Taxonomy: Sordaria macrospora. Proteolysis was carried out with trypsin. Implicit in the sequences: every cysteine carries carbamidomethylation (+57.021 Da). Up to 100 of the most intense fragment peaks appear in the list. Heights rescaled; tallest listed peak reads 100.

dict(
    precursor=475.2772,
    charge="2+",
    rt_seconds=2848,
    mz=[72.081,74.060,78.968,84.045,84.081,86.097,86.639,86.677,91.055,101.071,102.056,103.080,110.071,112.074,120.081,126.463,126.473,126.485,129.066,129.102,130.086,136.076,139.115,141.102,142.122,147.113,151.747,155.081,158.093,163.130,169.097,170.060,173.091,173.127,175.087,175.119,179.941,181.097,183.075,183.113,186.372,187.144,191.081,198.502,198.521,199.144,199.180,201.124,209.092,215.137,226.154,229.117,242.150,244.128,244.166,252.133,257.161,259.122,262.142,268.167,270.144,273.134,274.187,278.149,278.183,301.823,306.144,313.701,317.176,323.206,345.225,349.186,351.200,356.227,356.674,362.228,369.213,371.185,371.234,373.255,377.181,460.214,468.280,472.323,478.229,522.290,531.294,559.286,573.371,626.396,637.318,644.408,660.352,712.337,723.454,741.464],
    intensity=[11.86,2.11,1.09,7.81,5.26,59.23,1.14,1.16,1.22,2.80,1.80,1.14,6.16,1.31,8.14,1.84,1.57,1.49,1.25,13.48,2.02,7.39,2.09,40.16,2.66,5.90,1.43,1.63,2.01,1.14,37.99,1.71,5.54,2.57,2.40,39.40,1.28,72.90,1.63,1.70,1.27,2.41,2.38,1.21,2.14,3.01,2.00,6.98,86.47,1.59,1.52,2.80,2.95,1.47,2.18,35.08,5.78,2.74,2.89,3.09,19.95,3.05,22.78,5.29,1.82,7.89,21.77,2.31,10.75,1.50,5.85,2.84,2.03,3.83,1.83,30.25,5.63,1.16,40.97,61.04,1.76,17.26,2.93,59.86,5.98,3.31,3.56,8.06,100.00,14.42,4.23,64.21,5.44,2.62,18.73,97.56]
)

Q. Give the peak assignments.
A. 72.081 = immonium V; 74.060 = immonium T; 84.045 = a1; 101.071 = immonium Q; 141.102 = internal PA-CO; 155.081 = internal AT-H2O; 158.093 = y1-NH3; 169.097 = internal PA; 173.091 = internal AT; 173.127 = internal TV-CO; 175.119 = y1; 181.097 = a2; 183.113 = internal TV-H2O; 191.081 = b2-H2O; 199.144 = internal VV; 201.124 = internal TV; 209.092 = b2; 252.133 = internal PAT-H2O; 257.161 = y2-NH3; 270.144 = internal PAT; 274.187 = y2; 278.149 = a3; 278.183 = y5-H2O^2; 306.144 = b3; 313.701 = y6-H2O^2; 349.186 = a4; 356.227 = y3-NH3; 362.228 = y7-H2O^2; 369.213 = internal PATV; 371.234 = y7^2; 373.255 = y3; 377.181 = b4; 460.214 = b5-H2O; 468.280 = internal PATVV; 472.323 = y4; 478.229 = b5; 559.286 = b6-H2O; 573.371 = y5; 626.396 = y6-H2O; 644.408 = y6; 723.454 = y7-H2O; 741.464 = y7

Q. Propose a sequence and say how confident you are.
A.
#1 [Gln->pyro-Glu]-QPPATVVVR 99%

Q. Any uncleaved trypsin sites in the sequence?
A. Count: 0.

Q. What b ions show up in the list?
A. b2, b3, b4 and b5.

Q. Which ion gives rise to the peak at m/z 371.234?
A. What appears at m/z 371.234 is y7^2, namely the last 7 residues (PATVVVR), charge 2+.

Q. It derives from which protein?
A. DUF3824 domain-containing protein (SMACR_05522, A0A8S9A1S1), residues 217 to 225.